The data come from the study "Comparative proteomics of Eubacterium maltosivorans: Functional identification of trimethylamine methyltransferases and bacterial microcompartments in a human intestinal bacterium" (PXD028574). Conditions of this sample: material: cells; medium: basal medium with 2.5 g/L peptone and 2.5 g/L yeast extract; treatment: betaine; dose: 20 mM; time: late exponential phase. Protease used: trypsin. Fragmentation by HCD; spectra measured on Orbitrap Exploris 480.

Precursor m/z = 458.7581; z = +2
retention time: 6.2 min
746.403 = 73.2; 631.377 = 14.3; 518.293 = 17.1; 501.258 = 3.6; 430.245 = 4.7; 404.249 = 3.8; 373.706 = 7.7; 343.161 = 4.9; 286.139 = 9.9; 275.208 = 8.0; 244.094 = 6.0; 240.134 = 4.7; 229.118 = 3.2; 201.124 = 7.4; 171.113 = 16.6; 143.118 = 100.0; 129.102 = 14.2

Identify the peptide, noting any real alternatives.
GIDINEKK (prob. 99%)

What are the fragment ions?
a2 143.118; y6 746.403; y4 518.293; b2 171.113; y5 631.377; y1-H2O 129.102; b3 286.139; y2 275.208; y6^2 373.706; int. ID-CO 201.124; int. NE 244.094; int. DIN 343.161; y7^2 430.245; y3 404.249; int. ID 229.118

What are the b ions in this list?
b2 and b3.

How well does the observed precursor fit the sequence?
Expected m/z 458.7585; deviation -1.0 ppm.